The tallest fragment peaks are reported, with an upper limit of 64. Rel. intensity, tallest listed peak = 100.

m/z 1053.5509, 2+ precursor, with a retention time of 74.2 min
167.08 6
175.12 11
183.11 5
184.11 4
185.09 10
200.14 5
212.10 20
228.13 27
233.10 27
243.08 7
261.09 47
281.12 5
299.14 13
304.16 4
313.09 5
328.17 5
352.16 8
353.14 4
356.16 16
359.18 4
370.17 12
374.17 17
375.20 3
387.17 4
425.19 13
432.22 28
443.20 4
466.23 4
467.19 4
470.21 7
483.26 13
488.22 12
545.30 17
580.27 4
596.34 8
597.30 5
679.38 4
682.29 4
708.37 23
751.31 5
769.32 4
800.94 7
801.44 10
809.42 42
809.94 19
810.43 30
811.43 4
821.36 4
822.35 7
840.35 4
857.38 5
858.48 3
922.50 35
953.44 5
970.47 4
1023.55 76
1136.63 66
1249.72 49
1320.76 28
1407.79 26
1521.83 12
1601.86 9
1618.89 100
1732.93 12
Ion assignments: y1 (175.12) | y2 (304.16) | y3 (375.20) | y4 (432.22) | y5 (545.30) | y6 (708.37) | y7 (809.42) | y8 (922.50) | y9 (1023.55) | y10 (1136.63) | y11 (1249.72) | y12 (1320.76) | y13 (1407.79) | y14 (1521.83) | y15 (1618.89) | y15 2+ (809.94) | y16 (1732.93) | b2 (261.09) | b3 (374.17) | b4 (488.22) | b8 (857.38) | b9 (970.47) | y15-NH3 (1601.86) | y15-H2O 2+ (800.94) | y15-NH3 2+ (801.44) | b2-H2O (243.08) | b3-H2O (356.16) | b4-H2O (470.21) | b6-NH3 (682.29) | b7-NH3 (769.32) | b8-NH3 (840.35) | b9-NH3 (953.44) | a2 (233.10) | internal NP-CO (184.11) | internal LN-CO (200.14) | internal NP (212.10) | internal LN (228.13) | internal PNS-H2O (281.12) | internal PNS (299.14) | internal MLN (359.18) | internal PNSA (370.17) | internal PNSAL (483.26) | internal PNSALL (596.34) | y15 2+ isotope (810.43)
Top hit: EMLNPNSALLTLTYLGAER 99%
Mods: none
Molecular formula: C92H152N24O30S
Precursor error: +2.2 ppm
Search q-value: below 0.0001
Protein match: Enoyl-[acyl-carrier-protein] reductase [NADH] (fabI, A0A6L9JFZ7)
Protein positions: 133-151
Organism: Photorhabdus laumondii

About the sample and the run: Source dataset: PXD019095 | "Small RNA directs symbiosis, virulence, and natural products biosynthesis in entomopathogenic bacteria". The sample originates from Photorhabdus laumondii. enzyme=trypsin. Which instrument? Q Exactive.